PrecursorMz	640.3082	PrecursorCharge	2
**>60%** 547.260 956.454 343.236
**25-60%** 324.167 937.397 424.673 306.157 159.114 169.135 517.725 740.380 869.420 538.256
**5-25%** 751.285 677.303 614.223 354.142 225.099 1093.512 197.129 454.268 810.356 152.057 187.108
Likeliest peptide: SVHSEHMEPVK (confidence 0.99)
Monoisotopic mass: 1278.6027 Da | Intensity explained: 88% | Cleavages seen: 7 of 10 | Measured neutral mass: 1278.602 Da
Annotation: y9^2 (547.260) | y8 (956.454) | y3 (343.236) | b3 (324.167) | b8 (937.397) | b3-H2O (306.157) | a2 (159.114) | PV-CO internal (169.135) | b9^2 (517.725) | y6 (740.380) | y7 (869.420) | y9-H2O^2 (538.256) | b6 (677.303) | HSE internal (354.142) | HS internal (225.099) | y9 (1093.512) | PV internal (197.129) | y4-H2O (454.268) | b2 (187.108)

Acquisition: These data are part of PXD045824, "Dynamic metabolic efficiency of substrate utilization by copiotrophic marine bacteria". Organisms in this study: Alteromonas macleodii and Ruegeria pomeroyi DSS-3. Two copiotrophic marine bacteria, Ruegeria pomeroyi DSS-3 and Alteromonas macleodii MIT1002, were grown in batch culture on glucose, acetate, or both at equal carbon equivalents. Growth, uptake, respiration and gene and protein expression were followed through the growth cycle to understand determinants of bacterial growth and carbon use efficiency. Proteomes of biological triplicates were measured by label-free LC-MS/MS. Recorded for this sample: strain: DSS-3; material: cells; medium: acetate. enzyme=trypsin. These spectra were measured on Orbitrap Fusion.